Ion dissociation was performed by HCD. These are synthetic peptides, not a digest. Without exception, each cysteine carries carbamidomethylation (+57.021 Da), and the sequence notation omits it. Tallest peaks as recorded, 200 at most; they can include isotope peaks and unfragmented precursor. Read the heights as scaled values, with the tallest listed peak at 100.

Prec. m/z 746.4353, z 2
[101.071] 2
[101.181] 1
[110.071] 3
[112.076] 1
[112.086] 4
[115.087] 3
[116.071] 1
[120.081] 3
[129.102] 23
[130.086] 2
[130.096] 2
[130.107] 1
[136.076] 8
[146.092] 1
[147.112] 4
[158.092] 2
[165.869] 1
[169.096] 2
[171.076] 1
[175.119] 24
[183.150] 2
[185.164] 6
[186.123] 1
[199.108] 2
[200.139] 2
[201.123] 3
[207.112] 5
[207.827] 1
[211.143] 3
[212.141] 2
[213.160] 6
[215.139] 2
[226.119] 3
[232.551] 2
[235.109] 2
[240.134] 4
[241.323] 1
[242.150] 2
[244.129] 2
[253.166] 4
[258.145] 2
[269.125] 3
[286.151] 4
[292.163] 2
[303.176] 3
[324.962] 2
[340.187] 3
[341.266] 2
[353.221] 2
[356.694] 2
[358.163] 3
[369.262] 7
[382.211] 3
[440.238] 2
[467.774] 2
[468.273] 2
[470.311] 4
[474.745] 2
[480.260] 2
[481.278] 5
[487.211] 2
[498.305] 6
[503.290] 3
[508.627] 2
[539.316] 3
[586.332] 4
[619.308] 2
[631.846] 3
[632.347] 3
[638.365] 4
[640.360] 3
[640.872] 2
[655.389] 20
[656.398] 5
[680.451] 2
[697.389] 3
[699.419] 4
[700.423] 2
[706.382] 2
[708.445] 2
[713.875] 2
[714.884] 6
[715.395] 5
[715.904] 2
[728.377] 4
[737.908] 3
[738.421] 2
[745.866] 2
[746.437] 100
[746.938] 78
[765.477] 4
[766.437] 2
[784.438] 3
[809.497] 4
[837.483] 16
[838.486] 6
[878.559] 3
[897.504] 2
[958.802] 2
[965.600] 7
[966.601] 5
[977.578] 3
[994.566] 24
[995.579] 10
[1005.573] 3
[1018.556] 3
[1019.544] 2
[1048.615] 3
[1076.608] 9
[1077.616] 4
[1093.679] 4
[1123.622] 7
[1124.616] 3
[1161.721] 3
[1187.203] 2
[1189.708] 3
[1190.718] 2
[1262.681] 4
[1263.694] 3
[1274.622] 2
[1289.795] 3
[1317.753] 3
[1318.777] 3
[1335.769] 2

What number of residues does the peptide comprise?
Residues: 13.

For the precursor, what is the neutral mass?
Take the m/z, subtract 1.00728, multiply what remains by 2, and you get 1490.856 Da.

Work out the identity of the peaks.
Imm-Q 101.071 | Imm-R-NH3 112.086 | y1-NH3 158.092 | PA internal 169.096 | y1 175.119 | PL-CO internal 183.150 | a2 185.164 | PL internal 211.143 | b2 213.160 | PAA internal 240.134 | LQ internal 242.150 | y2-NH3 286.151 | y2 303.176 | EPL internal 340.187 | a3 341.266 | PAAL internal 353.221 | b3 369.262 | b8 2+ 467.774 | b8 2+ isotope 468.273 | a4 470.311 | b4-NH3 481.278 | b4 498.305 | b9 2+ 503.290 | y11-NH3 2+ 631.846 | y11-NH3 2+ isotope 632.347 | y6-NH3 638.365 | y11 2+ 640.360 | y6 655.389 | y6 isotope 656.398 | a6 680.451 | b6 708.445 | parent 2+ 746.437 | parent 2+ isotope 746.938 | y7 784.438 | b7 837.483 | b7 isotope 838.486 | y8 897.504 | a9 977.578 | y9 994.566 | b9 1005.573 | a10 1048.615 | b10 1076.608 | b10 isotope 1077.616 | y10 1123.622 | y10 isotope 1124.616 | b11 1189.708 | b11 isotope 1190.718 | y11-NH3 1262.681 | y11-NH3 isotope 1263.694 | b12 1317.753

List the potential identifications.
VLREPLEPAALQR
Match confidence: very high

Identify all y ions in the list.
y1, y2, y6, y7, y8, y9, y10 and y11.

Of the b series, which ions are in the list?
b2, b3, b4, b6, b7, b8, b9, b10, b11 and b12.